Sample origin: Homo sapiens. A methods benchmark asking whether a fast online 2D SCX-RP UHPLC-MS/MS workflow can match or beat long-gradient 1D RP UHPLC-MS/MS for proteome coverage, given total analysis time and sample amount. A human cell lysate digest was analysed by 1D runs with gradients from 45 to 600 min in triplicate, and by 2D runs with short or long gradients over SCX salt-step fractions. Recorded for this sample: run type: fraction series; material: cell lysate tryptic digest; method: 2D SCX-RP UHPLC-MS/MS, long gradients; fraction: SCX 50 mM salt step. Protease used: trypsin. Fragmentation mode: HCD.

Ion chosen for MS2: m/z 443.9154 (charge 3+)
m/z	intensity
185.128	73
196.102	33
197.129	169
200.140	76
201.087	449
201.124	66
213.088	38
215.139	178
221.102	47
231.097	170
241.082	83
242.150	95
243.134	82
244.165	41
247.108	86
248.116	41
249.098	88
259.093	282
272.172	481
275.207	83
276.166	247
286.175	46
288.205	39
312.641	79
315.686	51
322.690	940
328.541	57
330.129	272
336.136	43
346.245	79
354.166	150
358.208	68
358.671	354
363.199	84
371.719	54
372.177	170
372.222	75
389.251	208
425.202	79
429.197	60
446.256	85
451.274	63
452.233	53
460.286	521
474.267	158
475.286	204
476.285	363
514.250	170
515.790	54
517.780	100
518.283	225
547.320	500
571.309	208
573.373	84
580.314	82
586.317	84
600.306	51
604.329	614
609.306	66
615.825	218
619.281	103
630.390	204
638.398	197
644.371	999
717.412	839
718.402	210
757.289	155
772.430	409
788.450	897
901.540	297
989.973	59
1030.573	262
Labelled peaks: [(275.207, "y2"), (346.245, "y3"), (475.286, "y4"), (604.329, "y5"), (717.412, "y6"), (788.450, "y7"), (901.540, "y8"), (451.274, "y8²⁺"), (1030.573, "y9"), (515.790, "y9²⁺"), (580.314, "y10²⁺"), (615.825, "y11²⁺"), (429.197, "b4"), (586.317, "y5-H2O"), (571.309, "y10-H2O²⁺"), (330.129, "internal AEE"), (354.166, "internal EEL-H2O"), (372.177, "internal EEL")]
Putative peptide: VAEELALEQ[Deamidated]AKK, almost certain, 99%
Modified residues: deamidation on Q9 | Calculated monoisotopic mass: 1328.7187 Da | Explained intensity: 32% | Bond coverage: 10 of 11 | From protein: MICOS complex subunit MIC19 (CHCHD3, Q9NX63) | Organism: Homo sapiens | Measured neutral mass: 1328.724 Da | Order not shown by the fragments: none